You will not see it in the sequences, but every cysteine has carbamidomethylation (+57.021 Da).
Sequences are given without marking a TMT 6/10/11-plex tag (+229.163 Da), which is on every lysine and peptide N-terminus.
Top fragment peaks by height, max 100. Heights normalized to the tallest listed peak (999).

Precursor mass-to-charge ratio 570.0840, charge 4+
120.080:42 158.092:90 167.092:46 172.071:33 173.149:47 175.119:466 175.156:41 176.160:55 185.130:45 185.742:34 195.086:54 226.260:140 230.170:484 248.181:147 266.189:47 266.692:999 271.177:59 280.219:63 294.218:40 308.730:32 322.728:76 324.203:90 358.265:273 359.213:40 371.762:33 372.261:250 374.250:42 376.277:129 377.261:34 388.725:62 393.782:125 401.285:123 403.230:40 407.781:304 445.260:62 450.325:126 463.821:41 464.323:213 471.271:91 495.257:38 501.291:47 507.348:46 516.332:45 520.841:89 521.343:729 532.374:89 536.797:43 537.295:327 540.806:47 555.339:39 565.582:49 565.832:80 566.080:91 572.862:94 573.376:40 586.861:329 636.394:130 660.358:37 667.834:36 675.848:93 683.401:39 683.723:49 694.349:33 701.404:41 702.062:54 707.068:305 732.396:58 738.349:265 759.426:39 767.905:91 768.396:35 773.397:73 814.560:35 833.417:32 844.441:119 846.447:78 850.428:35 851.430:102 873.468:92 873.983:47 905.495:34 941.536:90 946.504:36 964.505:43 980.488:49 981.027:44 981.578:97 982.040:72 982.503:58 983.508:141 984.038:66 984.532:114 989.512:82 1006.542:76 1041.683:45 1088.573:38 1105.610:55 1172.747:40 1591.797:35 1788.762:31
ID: KGVAINMVTEEDKR - confident
Formula: C90[13C]12H176N23[15N]3O29S
Mass error: -2.7 ppm
Protein: Eukaryotic initiation factor 4A-I (EIF4A1, P60842)
Location: 369-382
Taxon: Homo sapiens
Measured neutral mass: 2276.307 Da
Order not fixed by the main ion series: none
Marked peaks: 175.119: y1 +R; 532.374: y2 +K; 266.692: y2^2; 324.203: y3^2 +D; 388.725: y4^2 +E; 905.495: y5 +E; 1006.542: y6 +T; 1105.610: y7 +V; 675.848: y9^2 +NM; 732.396: y10^2 +I; 767.905: y11^2 +A; 294.218: b1^2 +K; 322.728: b2^2 +G; 372.261: b3^2 +V; 814.560: b4 +A; 407.781: b4^2; 464.323: b5^2 +I; 1041.683: b6 +N; 521.343: b6^2; 586.861: b7^2 +M; 636.394: b8^2 +V; 873.468: b12^2; 158.092: y1-NH3; 759.426: y4-NH3; 989.512: y6-NH3; 495.257: y6-NH3^2; 1088.573: y7-NH3; 565.582: precursor-H2O^4; 565.832: precursor-NH3^4; 185.130: int. AI; 230.170: tag ion; 566.080: precursor-NH3^4 isotope

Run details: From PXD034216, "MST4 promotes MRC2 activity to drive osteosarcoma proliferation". Organism: Homo sapiens. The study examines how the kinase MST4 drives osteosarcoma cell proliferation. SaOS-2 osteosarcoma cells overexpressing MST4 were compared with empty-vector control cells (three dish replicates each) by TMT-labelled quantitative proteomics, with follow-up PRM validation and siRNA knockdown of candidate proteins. Sample conditions: strain: SaOS-2; material: osteosarcoma cells; tmt mix: MST4 overexpression and empty vector control, three replicates each. Proteins were digested with trypsin. Instrument = Orbitrap Fusion; fragmentation = HCD.